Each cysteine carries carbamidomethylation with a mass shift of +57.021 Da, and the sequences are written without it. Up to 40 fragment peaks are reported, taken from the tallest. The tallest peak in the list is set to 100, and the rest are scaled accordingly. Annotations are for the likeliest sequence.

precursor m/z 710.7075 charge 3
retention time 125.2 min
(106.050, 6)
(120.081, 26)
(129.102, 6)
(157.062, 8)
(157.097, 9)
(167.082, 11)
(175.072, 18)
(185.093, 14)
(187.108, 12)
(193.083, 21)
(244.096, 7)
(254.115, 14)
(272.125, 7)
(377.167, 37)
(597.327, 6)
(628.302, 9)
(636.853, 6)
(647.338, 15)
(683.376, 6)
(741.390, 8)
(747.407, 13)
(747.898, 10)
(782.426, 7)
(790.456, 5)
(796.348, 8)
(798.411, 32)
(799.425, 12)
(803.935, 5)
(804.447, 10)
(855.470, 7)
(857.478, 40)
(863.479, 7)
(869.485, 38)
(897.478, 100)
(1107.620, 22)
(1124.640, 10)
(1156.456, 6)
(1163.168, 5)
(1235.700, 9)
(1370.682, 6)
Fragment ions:
mz,ion
106.050,y_1 +S
193.083,y_2 +S
377.167,y_4 +PS
628.302,b_5
741.390,b_6 +L
798.411,b_7 +G
897.478,b_8 +V
1107.620,b_10 +PL
1235.700,b_11 +K
747.407,b_13 2+ +EE
803.935,b_14 2+ +L
175.072,y_2-H2O
187.108,a_2
869.485,a_8
129.102,internal GV-CO
157.097,internal GV
167.082,internal PS-H2O
185.093,internal PS
254.115,internal PSS-H2O
272.125,internal PSS
597.327,internal PLKEE
120.081,immonium F
Putative peptide: DVRQELGVPLKEELFPSSS
Match confidence: confident
Molecular formula: C94H152N24O32
Monoisotopic mass: 2129.1004 Da
Precursor mass error: +0.1 ppm
Matched intensity: 71%
Bond coverage: 11 of 18
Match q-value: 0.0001
Measured neutral mass: 2129.101 Da

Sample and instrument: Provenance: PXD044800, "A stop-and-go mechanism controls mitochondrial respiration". The sample is from Saccharomyces cerevisiae. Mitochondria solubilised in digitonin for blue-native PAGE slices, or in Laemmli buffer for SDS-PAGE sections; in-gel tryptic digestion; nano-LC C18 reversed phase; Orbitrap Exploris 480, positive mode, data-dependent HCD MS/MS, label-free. The sample: material: mitochondria. Digested with trypsin. These spectra were measured on Orbitrap Exploris 480.